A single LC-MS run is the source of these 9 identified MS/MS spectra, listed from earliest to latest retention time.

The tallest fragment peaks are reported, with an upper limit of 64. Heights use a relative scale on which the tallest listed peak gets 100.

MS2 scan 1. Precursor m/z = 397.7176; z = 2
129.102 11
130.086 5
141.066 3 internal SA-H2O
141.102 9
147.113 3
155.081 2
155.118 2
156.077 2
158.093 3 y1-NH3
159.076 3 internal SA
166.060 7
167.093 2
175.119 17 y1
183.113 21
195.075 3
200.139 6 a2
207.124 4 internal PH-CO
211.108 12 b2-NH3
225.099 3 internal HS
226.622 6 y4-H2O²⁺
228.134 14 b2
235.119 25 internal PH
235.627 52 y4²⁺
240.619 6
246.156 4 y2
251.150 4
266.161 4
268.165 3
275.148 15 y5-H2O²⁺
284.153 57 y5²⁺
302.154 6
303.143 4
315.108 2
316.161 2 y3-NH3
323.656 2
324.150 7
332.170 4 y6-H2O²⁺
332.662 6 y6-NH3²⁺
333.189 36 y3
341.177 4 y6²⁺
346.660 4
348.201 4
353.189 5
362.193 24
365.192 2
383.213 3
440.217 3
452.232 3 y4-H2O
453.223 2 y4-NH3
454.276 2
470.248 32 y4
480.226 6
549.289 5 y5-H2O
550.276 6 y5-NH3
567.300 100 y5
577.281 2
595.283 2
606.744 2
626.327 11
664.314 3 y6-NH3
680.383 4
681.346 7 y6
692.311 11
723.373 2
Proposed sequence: INPHSAR
Probability correct: 99%

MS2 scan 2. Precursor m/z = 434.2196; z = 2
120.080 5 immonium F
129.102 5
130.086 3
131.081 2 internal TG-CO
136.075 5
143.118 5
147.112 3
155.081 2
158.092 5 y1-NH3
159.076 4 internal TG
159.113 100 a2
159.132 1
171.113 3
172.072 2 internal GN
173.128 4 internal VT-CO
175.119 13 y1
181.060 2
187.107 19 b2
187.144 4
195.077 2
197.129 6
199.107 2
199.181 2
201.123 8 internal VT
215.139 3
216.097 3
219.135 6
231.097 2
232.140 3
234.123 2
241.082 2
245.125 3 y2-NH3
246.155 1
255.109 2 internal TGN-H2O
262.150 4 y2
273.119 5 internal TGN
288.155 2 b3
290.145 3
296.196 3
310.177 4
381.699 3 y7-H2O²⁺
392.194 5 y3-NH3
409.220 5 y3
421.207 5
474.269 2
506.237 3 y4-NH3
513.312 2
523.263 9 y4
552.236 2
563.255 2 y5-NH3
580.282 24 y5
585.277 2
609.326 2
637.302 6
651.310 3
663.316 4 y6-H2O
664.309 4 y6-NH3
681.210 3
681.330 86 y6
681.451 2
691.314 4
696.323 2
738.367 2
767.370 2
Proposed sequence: SVTGNFSR
Probability correct: 99%

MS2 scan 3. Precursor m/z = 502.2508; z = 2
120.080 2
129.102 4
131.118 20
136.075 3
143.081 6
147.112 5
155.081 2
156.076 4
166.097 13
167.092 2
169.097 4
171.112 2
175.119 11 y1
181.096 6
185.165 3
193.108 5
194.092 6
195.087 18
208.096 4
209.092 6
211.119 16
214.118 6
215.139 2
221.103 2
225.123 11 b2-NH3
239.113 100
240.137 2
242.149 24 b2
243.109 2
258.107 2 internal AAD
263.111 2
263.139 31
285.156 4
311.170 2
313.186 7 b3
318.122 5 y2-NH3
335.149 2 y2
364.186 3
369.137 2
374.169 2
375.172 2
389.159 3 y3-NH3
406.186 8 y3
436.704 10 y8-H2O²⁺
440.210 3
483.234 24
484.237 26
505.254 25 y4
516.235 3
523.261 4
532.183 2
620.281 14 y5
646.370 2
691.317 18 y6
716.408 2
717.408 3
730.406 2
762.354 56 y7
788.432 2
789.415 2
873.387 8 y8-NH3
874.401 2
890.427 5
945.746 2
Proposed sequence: LQAADVAC[+57.0215]R
Probability correct: 99%

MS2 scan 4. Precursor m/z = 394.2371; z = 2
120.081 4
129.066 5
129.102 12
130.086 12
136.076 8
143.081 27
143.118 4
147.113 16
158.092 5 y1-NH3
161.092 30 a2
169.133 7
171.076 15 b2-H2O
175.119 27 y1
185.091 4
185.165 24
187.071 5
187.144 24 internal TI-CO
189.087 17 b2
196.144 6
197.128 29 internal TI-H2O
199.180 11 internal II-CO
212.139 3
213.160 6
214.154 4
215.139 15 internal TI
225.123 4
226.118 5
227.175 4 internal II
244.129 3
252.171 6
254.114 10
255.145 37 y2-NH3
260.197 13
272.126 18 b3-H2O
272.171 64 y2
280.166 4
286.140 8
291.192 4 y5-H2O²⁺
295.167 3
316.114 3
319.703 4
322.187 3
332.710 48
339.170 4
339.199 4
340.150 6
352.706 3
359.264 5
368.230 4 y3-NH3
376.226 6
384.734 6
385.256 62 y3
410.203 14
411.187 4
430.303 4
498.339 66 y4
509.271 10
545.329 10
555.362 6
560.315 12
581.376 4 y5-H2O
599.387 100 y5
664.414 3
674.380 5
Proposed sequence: STTIIPR
Probability correct: 98%

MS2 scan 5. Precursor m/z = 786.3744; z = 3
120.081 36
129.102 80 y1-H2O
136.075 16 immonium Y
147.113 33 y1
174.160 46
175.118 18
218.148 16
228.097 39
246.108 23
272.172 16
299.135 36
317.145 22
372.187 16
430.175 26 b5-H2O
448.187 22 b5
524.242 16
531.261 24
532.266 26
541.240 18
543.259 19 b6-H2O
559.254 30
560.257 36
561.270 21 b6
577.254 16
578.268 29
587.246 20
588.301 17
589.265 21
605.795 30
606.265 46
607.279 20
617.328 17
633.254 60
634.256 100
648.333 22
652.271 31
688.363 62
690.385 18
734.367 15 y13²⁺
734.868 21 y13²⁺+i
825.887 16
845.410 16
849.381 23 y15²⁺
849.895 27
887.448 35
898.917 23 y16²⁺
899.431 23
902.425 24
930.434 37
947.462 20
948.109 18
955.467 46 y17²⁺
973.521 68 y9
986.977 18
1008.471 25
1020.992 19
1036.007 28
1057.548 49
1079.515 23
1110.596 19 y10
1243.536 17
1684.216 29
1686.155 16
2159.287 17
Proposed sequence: AGTAM[+15.9949]LVDDYGHHPTEVDATIK
Probability correct: 90%

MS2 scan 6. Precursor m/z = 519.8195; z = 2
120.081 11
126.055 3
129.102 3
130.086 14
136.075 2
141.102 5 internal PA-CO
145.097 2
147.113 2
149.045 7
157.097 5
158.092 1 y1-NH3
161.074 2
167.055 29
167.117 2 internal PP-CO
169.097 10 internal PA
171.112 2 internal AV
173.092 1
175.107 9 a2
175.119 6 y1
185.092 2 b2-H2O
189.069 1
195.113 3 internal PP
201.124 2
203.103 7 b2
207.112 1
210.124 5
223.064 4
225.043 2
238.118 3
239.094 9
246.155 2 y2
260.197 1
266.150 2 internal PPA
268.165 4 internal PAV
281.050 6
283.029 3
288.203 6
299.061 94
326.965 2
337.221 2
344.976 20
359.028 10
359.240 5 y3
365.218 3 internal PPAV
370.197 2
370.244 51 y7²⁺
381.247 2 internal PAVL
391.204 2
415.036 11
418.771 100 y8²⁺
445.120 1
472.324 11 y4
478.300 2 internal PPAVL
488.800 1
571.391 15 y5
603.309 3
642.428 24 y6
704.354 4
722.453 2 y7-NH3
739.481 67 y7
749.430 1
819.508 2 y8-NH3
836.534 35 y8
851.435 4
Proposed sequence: TTPPAVLLAR
Probability correct: 99%

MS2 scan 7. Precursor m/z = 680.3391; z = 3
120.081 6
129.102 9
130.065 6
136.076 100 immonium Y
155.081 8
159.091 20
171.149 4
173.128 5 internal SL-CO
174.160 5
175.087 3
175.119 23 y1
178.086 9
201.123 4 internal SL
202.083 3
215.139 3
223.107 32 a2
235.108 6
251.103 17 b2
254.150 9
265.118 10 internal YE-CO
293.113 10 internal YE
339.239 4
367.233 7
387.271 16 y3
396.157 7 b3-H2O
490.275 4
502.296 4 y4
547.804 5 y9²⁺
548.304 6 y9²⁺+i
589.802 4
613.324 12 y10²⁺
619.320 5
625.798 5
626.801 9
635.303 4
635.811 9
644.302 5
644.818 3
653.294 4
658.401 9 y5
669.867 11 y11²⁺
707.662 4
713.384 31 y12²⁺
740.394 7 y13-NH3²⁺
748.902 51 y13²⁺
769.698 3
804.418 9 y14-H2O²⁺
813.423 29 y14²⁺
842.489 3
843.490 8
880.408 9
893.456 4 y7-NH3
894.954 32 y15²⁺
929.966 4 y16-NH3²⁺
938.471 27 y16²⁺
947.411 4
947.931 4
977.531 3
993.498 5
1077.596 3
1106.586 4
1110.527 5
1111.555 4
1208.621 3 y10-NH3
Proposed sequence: YSYEASLMALHDRDVIR
Probability correct: 99%

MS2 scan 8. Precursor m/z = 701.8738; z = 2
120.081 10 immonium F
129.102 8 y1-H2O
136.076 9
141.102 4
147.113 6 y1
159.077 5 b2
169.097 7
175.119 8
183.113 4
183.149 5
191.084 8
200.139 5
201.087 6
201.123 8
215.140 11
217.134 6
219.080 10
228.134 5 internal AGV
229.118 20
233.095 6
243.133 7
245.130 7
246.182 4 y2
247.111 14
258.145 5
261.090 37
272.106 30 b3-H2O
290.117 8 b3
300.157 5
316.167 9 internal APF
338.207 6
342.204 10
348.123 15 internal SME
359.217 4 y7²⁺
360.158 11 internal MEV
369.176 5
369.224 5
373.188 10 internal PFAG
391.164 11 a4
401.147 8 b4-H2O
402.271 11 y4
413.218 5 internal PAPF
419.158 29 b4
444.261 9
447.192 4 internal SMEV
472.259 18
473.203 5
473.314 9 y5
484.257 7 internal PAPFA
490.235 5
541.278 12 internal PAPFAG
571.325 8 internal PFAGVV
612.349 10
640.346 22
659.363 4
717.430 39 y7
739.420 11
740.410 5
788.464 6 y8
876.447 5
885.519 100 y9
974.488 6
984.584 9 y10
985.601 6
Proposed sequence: ASMEVPAPFAGVVK
Probability correct: 99%

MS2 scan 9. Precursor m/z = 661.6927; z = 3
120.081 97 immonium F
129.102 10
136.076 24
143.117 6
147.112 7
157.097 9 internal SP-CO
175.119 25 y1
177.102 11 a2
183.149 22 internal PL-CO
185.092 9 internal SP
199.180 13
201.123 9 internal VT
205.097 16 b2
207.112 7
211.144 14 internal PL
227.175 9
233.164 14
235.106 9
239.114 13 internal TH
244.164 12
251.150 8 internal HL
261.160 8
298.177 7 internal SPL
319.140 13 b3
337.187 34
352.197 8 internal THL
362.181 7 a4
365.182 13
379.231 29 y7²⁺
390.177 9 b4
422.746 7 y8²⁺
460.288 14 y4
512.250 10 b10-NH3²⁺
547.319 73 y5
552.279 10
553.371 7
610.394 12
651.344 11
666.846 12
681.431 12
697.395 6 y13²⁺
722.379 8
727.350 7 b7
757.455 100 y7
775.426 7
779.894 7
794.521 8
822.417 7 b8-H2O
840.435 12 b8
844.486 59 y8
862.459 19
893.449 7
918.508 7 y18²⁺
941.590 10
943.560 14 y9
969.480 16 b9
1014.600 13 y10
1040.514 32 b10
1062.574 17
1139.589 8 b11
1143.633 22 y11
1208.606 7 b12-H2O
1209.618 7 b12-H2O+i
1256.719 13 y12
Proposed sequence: FGNAVTHLEAVSPLSTLAR
Probability correct: 99%

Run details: Proteolysis: trypsin. The instrument in this experiment was Q Exactive; ions were fragmented by HCD.